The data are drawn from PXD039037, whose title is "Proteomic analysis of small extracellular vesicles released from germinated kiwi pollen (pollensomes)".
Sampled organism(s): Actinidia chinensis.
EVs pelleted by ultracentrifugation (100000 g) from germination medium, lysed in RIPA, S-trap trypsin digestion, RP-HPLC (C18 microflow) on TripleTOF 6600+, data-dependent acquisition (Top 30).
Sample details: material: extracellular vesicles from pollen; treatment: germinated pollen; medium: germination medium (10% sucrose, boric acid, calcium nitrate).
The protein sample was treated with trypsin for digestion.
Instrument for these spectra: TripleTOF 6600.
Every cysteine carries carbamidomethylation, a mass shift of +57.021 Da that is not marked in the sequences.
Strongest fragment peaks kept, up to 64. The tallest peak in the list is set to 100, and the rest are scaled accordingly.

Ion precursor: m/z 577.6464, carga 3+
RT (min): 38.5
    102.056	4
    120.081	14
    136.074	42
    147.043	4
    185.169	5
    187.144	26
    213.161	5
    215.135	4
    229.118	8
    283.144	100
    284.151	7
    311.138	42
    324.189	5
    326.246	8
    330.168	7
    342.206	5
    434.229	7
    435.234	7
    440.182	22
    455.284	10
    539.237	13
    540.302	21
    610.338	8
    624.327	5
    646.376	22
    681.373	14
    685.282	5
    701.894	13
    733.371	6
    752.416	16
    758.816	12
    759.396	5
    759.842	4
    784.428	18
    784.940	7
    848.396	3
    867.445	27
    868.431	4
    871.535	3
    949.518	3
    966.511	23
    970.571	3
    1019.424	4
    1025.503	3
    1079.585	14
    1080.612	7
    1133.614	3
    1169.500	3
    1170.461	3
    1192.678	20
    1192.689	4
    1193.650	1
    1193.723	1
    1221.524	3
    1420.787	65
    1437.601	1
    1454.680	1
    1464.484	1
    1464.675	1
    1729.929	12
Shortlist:
#1 YFEVILVDAAHNAIR (0.99)
Chemical formula: C80H123N21O22
Monoisotopic mass: 1729.9152 Da
Error: +1.3 ppm
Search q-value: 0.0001
Precursor neutral mass: 1729.917 Da
Stretches of unproven order: H11-R15
Matched peaks: imm(E) (102.06), imm(F) (120.08), imm(Y) (136.07), int. VI (213.16), int. EV (229.12), a2 (283.14), b2 (311.14), int. VIL (326.25), y8^2+ (434.23), b3 (440.18), int. EVIL (455.28), y10^2+ (540.30), y5 (610.34), y12^2+ (646.38), y6 (681.37), y13-H2O^2+ (701.89), y7 (752.42), y14^2+ (784.43), y8 (867.45), y9 (966.51), y10 (1079.59), y11 (1192.68), y13 (1420.79)